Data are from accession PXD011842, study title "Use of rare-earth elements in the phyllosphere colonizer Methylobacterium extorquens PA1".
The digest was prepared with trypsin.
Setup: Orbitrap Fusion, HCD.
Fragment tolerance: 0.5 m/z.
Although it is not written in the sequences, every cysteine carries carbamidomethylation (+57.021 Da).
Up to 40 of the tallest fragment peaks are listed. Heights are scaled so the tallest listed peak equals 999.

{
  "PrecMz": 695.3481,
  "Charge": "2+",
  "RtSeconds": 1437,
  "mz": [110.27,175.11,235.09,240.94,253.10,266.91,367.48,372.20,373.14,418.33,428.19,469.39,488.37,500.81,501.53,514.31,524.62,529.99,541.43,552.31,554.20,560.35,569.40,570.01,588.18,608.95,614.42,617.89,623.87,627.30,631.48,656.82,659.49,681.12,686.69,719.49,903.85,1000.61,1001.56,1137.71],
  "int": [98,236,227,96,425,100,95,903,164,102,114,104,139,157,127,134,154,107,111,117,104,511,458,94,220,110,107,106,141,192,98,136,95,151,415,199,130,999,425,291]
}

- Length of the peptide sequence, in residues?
  Length: 13 residues.

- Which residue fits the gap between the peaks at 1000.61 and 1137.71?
  Taking the difference yields 137.10, in agreement with histidine (H), residue mass 137.06.

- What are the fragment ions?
  y1 175.11
y4 418.33
y7 719.49
y10 1000.61
y10++ 500.81
y11 1137.71
y11++ 569.40
b2 253.10
y6-H2O 614.42
y11-H2O++ 560.35
b2-H2O 235.09
b3-H2O 372.20
b4-H2O 469.39
parent-H2O++ 686.69
b3-H2O 13C 373.14
y10 13C 1001.56

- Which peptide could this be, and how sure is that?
  HDHPAISLTAGDR
Probability: 0.99
Runners-up: none found